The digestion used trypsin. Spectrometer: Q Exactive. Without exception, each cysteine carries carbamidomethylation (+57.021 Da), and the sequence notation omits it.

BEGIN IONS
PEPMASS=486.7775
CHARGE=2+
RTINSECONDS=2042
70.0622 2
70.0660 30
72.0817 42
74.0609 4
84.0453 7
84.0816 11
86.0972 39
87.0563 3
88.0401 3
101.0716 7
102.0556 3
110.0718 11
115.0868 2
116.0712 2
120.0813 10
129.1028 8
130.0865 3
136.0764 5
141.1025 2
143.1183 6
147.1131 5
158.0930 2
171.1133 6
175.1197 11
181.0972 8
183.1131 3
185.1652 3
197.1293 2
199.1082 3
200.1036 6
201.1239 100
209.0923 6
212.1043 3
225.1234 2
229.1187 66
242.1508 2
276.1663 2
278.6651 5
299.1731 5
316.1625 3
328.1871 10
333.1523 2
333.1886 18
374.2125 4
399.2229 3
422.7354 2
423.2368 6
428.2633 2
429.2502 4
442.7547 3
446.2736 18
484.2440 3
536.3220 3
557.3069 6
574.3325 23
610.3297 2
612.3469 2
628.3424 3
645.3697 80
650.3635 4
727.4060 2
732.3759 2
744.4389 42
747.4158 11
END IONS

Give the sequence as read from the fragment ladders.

The uncharged mass of the precursor at m/z 486.7775 (2+) is 971.540 Da.

y series | from C-terminus | start H2O + H+ (19.018):
y1 175.1197: +156.1019 = R
y2 276.1663: +101.0466 = T
y3 333.1886: +57.0223 = G
y4 446.2736: +113.0850 = L/I
y5 574.3325: +128.0589 = Q
y6 645.3697: +71.0372 = A
y7 744.4389: +99.0692 = V
Delta mass, final y ion to intact peptide (MH+): 228.11 = a mass that would fit D + L/I, or E + V, or M + P

The b series goes from the N-terminus, and its starting value is a proton (1.007):
b2 229.1187: +228.1114 = a mass that would fit D + L/I, or E + V, or M + P
b3 328.1871: +99.0684 = V
b4 399.2229: +71.0358 = A

These singly charged ions give only part of the sequence: <228.1114>VAQLGTR. L = Leu or Ile.

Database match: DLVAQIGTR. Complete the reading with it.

228.1114: DL, 228.111 by calculation
Total: 971.540 Da calculated, 971.540 Da from the precursor.

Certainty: 0.99
Fragment assignments: y1 +R = 175.1197, y2 +T = 276.1663, y3 +G = 333.1886, y4 +I = 446.2736, y5 +Q = 574.3325, y6 +A = 645.3697, y7 +V = 744.4389, b2 +DL = 229.1187, b3 +V = 328.1871, b4 +A = 399.2229, y1-NH3 = 158.0930, y3-NH3 = 316.1625, y4-H2O = 428.2633, y4-NH3 = 429.2502, y5-NH3 = 557.3069, y5-H2O^2 = 278.6651, y6-NH3 = 628.3424, y7-NH3 = 727.4060, a1 = 88.0401, a2 = 201.1239, int. VA-CO = 143.1183, int. VA = 171.1133, int. AQ = 200.1036, int. QI = 242.1508, int. VAQ = 299.1731, V immonium = 72.0817, T immonium = 74.0609, Q-NH3 immonium = 84.0453, L/I immonium = 86.0972, Q immonium = 101.0716
Likely interfering peptide: EPPNITFR (2+, m/z 487.26): y3 = 423.2368, y4 = 536.3220, y5 = 650.3635, y6 = 747.4158